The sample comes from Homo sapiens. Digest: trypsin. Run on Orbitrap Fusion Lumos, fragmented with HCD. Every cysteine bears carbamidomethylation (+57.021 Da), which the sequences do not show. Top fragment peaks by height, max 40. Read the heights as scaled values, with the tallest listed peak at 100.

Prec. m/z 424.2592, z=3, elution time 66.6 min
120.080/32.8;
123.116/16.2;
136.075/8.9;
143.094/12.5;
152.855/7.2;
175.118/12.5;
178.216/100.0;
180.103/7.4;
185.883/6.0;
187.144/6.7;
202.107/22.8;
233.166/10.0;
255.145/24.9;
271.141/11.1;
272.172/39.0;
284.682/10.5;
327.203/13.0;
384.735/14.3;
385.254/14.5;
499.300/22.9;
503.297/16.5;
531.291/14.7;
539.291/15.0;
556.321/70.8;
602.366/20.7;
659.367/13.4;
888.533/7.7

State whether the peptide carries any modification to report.
Yes. The peptide carries the following: a diglycine remnant of ubiquitin on K2.

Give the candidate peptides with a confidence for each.
1) VK[GG]LFIGNLPR (prob. 0.99)

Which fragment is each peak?
y5 = 556.321 | y2 = 272.172 | imm F = 120.080 | y2-NH3 = 255.145 | y4 = 499.300 | b4 = 602.366 | int K[GG]LF = 503.297 | y5-NH3 = 539.291 | y3 = 385.254 | y1 = 175.118